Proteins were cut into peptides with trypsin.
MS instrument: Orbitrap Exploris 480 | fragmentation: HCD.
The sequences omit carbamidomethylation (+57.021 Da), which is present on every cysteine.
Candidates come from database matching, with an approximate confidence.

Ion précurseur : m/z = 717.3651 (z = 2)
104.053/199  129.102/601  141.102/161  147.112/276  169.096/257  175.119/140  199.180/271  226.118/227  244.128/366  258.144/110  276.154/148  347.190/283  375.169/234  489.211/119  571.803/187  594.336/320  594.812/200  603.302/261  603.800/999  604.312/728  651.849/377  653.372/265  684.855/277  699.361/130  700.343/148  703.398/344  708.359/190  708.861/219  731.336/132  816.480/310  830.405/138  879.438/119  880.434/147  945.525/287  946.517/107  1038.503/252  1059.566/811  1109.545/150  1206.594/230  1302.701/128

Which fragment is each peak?
104.053 → Imm-M
129.102 → y1-H2O
147.112 → y1
244.128 → int. N(+0.98)K
258.144 → y2-H2O
276.154 → y2
347.190 → y3
375.169 → b3
489.211 → b4
594.336 → y11++
651.849 → y12++
703.398 → y7
708.359 → precursor-H2O++
708.861 → precursor-NH3++
731.336 → b6
816.480 → y8
830.405 → b7
945.525 → y9
1059.566 → y10

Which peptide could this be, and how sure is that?
MN(+0.98)KNELVSAVAEK - 99%

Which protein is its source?
DNA-binding protein HRL18 (P0A3H3, Rhizobium leguminosarum), residues 1 to 13; the same sequence is also encoded elsewhere (other genes: 4).

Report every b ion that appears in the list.
b3, b4, b6 and b7.

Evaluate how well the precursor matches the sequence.
The calculated value is m/z 717.3689, and the resulting error is -5.3 ppm.

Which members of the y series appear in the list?
y1, y2, y3, y7, y8, y9, y10, y11 and y12.